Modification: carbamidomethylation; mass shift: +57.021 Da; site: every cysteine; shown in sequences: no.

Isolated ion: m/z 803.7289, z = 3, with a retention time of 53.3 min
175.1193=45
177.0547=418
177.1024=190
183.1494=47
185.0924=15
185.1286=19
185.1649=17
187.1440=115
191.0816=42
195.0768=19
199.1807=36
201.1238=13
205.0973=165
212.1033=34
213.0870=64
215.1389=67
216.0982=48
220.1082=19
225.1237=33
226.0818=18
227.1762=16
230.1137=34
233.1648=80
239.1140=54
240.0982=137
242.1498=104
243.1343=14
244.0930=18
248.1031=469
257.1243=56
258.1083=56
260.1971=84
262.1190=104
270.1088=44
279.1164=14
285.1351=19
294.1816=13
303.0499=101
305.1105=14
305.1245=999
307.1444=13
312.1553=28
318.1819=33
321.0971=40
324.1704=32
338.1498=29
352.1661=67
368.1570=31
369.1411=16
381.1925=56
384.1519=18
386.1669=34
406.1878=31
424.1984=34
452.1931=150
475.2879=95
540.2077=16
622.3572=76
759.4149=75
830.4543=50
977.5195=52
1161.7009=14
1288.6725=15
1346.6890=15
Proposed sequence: (carb)-GFGFIQQENGPDVFAHFSQIK - strong
Modified residues: carbamylation on the N-terminus
Chemical formula: C111H157N29O32
Theoretical neutral mass: 2408.1549 Da
Mass error: +4.1 ppm
Intensity explained: 68%
Bond coverage: 10 of 20
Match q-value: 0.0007
Source protein: Cold-shock protein (DYL72_21195, A0A191W917)
Position in protein: 17-37
Taxon: Vibrio anguillarum
Fragment ions:
mz,ion
177.1024,FG-CO internal
185.0924,PD-CO internal
205.0973,FG internal
213.0870,PD internal
216.0982,SQ internal
220.1082,a2
226.0818,EN-H2O internal
230.1137,QE-CO internal
240.0982,QE-H2O internal
242.1498,IQ internal
244.0930,EN internal
248.1031,b2
257.1243,QQ internal
258.1083,QE internal
260.1971,y2
270.1088,GPD internal
285.1351,HF internal
305.1245,b3
312.1553,PDV internal
318.1819,GFI internal
352.1661,FGF internal
368.1570,QQE-H2O internal
384.1519,NGPD internal
386.1669,QQE internal
424.1984,a4
452.1931,b4
475.2879,y4
622.3572,y5
759.4149,y6
830.4543,y7
977.5195,y8
1288.6725,y11

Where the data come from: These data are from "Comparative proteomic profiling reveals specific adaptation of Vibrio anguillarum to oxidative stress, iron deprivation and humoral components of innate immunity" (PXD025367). Taxon: Vibrio anguillarum. Protease used: trypsin. For these measurements the instrument was Q Exactive and fragmentation was done by HCD.